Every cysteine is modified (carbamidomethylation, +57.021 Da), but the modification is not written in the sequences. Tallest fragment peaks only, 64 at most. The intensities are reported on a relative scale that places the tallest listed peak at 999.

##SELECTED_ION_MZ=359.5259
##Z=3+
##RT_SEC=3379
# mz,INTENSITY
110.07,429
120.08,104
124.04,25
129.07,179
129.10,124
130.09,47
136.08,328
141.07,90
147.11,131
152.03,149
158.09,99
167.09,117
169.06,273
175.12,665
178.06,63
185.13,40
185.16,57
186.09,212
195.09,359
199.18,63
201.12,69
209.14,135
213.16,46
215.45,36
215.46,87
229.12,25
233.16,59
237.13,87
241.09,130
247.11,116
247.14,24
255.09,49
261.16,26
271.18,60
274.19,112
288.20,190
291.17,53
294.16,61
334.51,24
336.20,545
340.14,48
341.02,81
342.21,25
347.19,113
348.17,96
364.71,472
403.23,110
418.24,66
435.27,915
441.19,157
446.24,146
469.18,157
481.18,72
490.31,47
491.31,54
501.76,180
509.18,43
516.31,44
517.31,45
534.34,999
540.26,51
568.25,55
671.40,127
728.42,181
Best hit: GQYGHVFIR
Match probability: 99%
Formula: C50H73N15O12 | Monoisotopic mass: 1075.5563 Da | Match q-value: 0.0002 | Protein match: Elongation factor G (fusA, B9L7K0) | Residues: 505-513 | Measured neutral mass: 1075.556 Da
Peak identities: 175.12 y1 +R; 288.20 y2 +I; 435.27 y3 +F; 534.34 y4 +V; 671.40 y5 +H; 336.20 y5²⁺; 728.42 y6 +G; 364.71 y6²⁺; 446.24 y7²⁺ +Y; 186.09 b2 +GQ; 271.18 y2-NH3; 418.24 y3-NH3; 517.31 y4-NH3; 501.76 y8-NH3²⁺; 169.06 b2-NH3; 158.09 a2; 167.09 internal GH-CO; 195.09 internal GH; 209.14 internal HV-CO; 233.16 internal FI-CO; 237.13 internal HV; 247.14 internal VF; 261.16 internal FI; 294.16 internal GHV; 110.07 immonium H; 120.08 immonium F; 136.08 immonium Y

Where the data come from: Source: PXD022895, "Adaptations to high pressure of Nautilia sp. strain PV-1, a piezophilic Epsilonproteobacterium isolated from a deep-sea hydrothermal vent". Organism of origin: Nautilia sp. PV-1. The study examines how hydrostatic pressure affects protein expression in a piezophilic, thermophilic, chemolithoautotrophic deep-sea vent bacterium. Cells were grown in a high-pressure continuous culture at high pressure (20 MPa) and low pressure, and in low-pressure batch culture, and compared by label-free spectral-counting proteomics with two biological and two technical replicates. Digest: trypsin. Run on Q Exactive HF.